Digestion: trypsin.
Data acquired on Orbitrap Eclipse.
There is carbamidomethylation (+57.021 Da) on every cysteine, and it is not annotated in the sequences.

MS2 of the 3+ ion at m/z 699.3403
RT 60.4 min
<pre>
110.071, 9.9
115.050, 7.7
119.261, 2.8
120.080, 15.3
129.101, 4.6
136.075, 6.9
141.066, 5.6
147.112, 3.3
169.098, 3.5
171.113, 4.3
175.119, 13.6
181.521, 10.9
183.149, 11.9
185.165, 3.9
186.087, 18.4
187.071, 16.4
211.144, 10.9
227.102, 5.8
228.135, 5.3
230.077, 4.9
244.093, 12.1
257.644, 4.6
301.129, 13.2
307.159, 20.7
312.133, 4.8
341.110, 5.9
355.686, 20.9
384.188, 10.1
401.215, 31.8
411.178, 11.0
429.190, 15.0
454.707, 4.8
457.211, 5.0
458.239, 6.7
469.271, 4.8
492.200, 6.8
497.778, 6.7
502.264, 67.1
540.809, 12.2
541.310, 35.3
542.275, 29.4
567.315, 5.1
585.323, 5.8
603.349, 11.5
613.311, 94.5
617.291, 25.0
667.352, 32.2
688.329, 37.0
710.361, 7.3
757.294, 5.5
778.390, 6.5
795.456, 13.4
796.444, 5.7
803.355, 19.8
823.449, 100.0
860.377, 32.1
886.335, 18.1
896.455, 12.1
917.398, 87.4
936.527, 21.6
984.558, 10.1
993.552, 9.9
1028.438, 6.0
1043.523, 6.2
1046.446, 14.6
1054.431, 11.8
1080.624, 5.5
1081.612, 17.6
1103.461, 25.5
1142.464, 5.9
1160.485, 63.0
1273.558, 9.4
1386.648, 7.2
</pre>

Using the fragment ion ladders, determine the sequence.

The precursor sits at m/z 699.3403 with charge 3+, so the neutral mass is 2094.999 Da.

We read the y series from the C-terminus, starting from water plus a proton (19.018):
y1 175.119: +156.101 = R
y3 401.215: +226.096 = a mass that would fit E + P
y4 502.264: +101.049 = T
y5 617.291: +115.027 = D
y6 688.329: +71.038 = A
y7 803.355: +115.026 = D
y8 860.377: +57.022 = G
y9 917.398: +57.021 = G
y10 1046.446: +129.048 = E
y11 1103.461: +57.015 = G
y12 1160.485: +57.024 = G
y13 1273.558: +113.073 = L/I
y14 1386.648: +113.090 = L/I
Subtracting the last y ion from MH+: 709.36 = residues left unassigned

b ladder (N-terminus first), start = proton (1.007):
b2 301.129: +300.122 = a mass that would fit H + Y, or N + W
b3 429.190: +128.061 = Q
b4 542.275: +113.085 = L/I
b5 613.311: +71.036 = A
b6 710.361: +97.050 = P
b7 823.449: +113.088 = L/I
b8 936.527: +113.078 = L/I
b9 993.552: +57.025 = G

Sequence with mass gaps: {300.122}QLAPLLGGEGGDADT{226.096}R. L is written for L/I.

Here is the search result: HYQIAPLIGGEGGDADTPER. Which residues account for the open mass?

- HY: calculated 300.122, observed 300.122
- PE: calculated 226.095, observed 226.096
Its calculated mass is 2094.997 Da, and the precursor gives 2094.999.

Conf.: 0.99
Identified fragments: 110.07 [imm(H)]; 115.05 [internal-GG]; 136.08 [imm(Y)]; 169.10 [internal-AP]; 171.11 [internal-IG]; 175.12 [y1]; 183.15 [internal-PL-CO]; 187.07 [internal-GE]; 211.14 [internal-PL]; 227.10 [internal-PE]; 228.14 [internal-IGG]; 230.08 [internal-GGD]; 244.09 [internal-GGE]; 301.13 [b2]; 307.16 [b5²⁺]; 355.69 [b6²⁺]; 384.19 [y3-NH3]; 401.22 [y3]; 411.18 [b3-H2O]; 429.19 [b3]; 502.26 [y4]; 542.28 [b4]; 567.32 [internal-PLIGGE]; 613.31 [b5]; 617.29 [y5]; 688.33 [y6]; 710.36 [b6]; 795.46 [a7]; 803.36 [y7]; 823.45 [b7]; 860.38 [y8]; 917.40 [y9]; 936.53 [b8]; 993.55 [b9]; 1028.44 [y10-H2O]; 1046.45 [y10]; 1103.46 [y11]; 1142.46 [y12-H2O]; 1160.49 [y12]; 1273.56 [y13]; 1386.65 [y14]